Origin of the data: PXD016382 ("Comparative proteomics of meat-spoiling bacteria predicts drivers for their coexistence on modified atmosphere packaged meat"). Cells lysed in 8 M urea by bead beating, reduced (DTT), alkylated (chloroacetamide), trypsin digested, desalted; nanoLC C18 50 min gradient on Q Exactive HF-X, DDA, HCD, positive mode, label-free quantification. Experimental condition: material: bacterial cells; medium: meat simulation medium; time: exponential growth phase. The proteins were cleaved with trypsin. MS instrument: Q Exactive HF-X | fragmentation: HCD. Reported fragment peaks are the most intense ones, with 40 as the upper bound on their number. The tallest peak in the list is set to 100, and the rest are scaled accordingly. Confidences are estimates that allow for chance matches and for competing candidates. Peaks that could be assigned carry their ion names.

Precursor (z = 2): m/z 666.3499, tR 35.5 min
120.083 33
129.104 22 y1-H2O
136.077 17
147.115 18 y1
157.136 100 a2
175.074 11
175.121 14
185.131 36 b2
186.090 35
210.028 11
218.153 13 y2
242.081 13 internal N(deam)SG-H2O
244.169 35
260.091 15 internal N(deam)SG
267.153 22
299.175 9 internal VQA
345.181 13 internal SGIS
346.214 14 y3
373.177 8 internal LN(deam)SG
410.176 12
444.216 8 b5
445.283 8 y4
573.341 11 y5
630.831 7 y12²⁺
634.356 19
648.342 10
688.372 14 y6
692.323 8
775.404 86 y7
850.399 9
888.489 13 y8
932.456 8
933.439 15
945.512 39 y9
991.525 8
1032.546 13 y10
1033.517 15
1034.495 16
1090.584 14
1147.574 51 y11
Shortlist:
- ALN(deam)SGISDQVQAK | 0.85
- another sequence or form | 0.15
Elemental formula: C55H94N16O22 | Theoretical neutral mass: 1330.6729 Da | Precursor mass error: +9.3 ppm | Bond coverage: 12 of 12 | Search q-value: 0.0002 | From protein: Glucose transporter (KII88_02310, A0AB35FXM7) | Residues the ladder does not order: none